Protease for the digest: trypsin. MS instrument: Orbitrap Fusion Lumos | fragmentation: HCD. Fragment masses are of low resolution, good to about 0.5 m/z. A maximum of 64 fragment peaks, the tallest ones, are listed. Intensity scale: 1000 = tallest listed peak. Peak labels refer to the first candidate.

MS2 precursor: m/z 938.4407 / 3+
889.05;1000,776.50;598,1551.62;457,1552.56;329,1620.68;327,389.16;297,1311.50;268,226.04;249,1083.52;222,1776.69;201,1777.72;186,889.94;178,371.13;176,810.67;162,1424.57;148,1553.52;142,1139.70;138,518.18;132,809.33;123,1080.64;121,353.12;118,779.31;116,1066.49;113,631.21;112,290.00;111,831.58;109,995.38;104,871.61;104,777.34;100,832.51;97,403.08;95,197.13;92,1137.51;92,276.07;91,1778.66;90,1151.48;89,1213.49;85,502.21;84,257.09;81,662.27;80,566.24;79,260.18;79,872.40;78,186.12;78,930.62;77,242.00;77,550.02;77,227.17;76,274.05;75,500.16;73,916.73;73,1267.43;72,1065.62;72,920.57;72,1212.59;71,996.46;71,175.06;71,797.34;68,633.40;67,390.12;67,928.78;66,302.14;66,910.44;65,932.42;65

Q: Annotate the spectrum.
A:
  175.06 y1
  276.07 y2
  662.27 y5
  995.38 y7
  1066.49 y8
  1137.51 y9
  1551.62 y13
  776.50 y13^2
  1776.69 y15
  889.05 y15^2
  1139.70 y19^2
  1213.49 y20^2
  389.16 b4
  831.58 y14-H2O^2
  371.13 b4-H2O
  631.21 b6-H2O
  260.18 a3
  518.18 b5-H2O or y13^3
  809.33 y6 or b7
  1311.50 b23-NH3^2 or b23-H2O^2
  932.42 precursor-H2O^3
  390.12 b4+i
  996.46 y7+i
  1552.56 y13+i
  1777.72 y15+i

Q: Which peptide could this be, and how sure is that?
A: ESATFLC[+57.0215]EVPQPSTEAAWFKEETR
Estimated confidence: 99%

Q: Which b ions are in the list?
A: b4.

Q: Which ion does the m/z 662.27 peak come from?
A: m/z: 662.27 | Ion: y5 | Description: the last 5 residues (KEETR), charge 1+

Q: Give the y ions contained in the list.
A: y1, y2, y5, y7, y8, y9, y13, y15, y19 and y20.